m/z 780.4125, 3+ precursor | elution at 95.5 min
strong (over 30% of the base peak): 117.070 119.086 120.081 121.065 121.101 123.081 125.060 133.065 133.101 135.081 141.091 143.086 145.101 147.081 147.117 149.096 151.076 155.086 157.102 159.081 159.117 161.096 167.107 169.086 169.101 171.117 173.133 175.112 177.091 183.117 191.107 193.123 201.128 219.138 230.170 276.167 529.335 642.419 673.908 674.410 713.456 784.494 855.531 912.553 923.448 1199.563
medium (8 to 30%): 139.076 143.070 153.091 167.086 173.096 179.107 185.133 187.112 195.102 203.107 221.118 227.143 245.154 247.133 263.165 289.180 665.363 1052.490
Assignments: 276.167 = y2, 203.107 = y3++, 665.363 = y5, 923.448 = y7, 1052.490 = y8, 1199.563 = y9, 529.335 = b2, 642.419 = b3, 713.456 = b4, 784.494 = b5, 855.531 = b6, 912.553 = b7, 120.081 = imm F, 230.170 = whole tag
Peptide call: (+229.16)-WLLAAAGVEFEEEFLETR, probability 99%
Elemental formula: C106[13C]4H164N23[15N]O32
Calculated mass: 2338.2048 Da
Error: +4.6 ppm
Share of listed intensity explained: 24%
Protein: Glutathione S-transferase A4 (Gsta4, P24472)
Position in protein: 21-38
Order not shown by the fragments: W1-L2, V8-E9, F14-L15, T17-R18

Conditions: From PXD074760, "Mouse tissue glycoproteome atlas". The sample was sourced from Mus musculus. RIPA lysis, acetone precipitation, reduction/alkylation, trypsin digestion, TMT11plex labelling per tissue (5 male, 5 female, pooled reference), ZIC-HILIC glycopeptide enrichment; nanoLC on Aurora column, Orbitrap Exploris 240, positive DDA, stepped HCD for glycopeptides. The sample: strain: C57BL/6N; material: small intestine; extract: glycopeptide enriched (ZIC-HILIC); sex: 5 male and 5 female mice plus pooled reference in one TMT set. Protease used: trypsin. Spectra were recorded on Orbitrap Exploris 240 using HCD fragmentation.